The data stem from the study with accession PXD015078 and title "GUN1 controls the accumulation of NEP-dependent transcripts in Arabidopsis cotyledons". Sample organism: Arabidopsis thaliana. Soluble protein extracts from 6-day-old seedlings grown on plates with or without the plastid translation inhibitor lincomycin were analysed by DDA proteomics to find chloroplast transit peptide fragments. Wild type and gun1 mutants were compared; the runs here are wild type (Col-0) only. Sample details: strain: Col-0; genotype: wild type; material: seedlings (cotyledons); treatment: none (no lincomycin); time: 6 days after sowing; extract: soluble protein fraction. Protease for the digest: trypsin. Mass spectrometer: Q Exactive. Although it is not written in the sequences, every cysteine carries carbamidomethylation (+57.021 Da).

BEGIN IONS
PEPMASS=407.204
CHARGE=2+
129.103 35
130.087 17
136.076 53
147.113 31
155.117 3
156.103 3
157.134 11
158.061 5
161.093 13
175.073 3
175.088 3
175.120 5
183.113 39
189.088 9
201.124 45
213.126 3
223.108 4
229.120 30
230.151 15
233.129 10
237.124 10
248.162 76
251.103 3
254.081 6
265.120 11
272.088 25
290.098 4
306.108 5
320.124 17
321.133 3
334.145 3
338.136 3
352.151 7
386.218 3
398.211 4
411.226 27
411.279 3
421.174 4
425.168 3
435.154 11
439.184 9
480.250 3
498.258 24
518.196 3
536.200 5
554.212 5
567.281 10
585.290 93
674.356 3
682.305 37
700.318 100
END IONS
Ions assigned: 700.318 is y6, 585.290 is y5, 248.162 is y2, 136.076 is Y immonium, 201.124 is a2, 682.305 is y6-H2O, 129.103 is y1-H2O, 147.113 is y1, 229.120 is b2, 411.226 is y3, 272.088 is internal-DSS-H2O, 498.258 is y4, 130.087 is y1-NH3, 320.124 is internal-SSY-H2O, 230.151 is y2-H2O, 265.120 is internal-YT, 567.281 is y5-H2O, 237.124 is internal-YT-CO, 439.184 is internal-SSYT, 352.151 is internal-SYT, 290.098 is internal-DSS, 223.108 is internal-SY-CO, 175.073 is internal-SS, 480.250 is y4-H2O, 338.136 is internal-SSY, 251.103 is internal-SY
Hits: {"LDSSYTK": "almost certain, 99%"}
Elemental formula: C35H56N8O14; Explained intensity: 81%; Bonds covered: 6 of 6; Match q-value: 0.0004; Neutral mass: 812.393 Da; Stretches of unproven order: none